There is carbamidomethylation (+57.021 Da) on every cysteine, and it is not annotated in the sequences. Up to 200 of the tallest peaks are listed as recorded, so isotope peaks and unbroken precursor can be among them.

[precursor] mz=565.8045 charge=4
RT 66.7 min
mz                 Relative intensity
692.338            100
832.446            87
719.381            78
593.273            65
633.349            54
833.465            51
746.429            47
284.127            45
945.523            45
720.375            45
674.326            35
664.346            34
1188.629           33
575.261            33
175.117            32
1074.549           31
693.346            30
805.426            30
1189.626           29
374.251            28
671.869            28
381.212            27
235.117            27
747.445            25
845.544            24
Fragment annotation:
| m/z | ion |
|---|---|
| 175.117 | y1 |
| 374.251 | y3 |
| 719.381 | y6 |
| 832.446 | y7 |
| 945.523 | y8 |
| 1188.629 | y10 |
| 235.117 | b2 |
| 593.273 | b6 |
| 692.338 | b7 |
| 805.426 | b8 |
| 575.261 | b6-H2O |
| 674.326 | b7-H2O |
| 664.346 | a7 |
| 693.346 | b7 M+1 |
| 1189.626 | y10 M+1 |
Rank 1: HPETGAVIIGPNELITEDKAR 99%
PTMs: none; Error: +1.3 ppm; Matched intensity: 64%; Backbone bonds with an ion: 10 of 20; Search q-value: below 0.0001; Protein: DNA-directed RNA polymerase subunit beta' (rpoC, Q04IK7); Residues: 854-874; Taxon: Streptococcus pneumoniae; Precursor neutral mass: 2259.189 Da

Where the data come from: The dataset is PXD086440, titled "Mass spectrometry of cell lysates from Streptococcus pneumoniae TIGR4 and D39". The study's record names Streptococcus pneumoniae TIGR4 and Streptococcus pneumoniae D39. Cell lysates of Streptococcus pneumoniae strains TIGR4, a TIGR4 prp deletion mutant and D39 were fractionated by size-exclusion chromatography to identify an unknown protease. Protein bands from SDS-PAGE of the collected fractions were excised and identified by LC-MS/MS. For digestion, trypsin was used. Spectrometer: Q Exactive HF.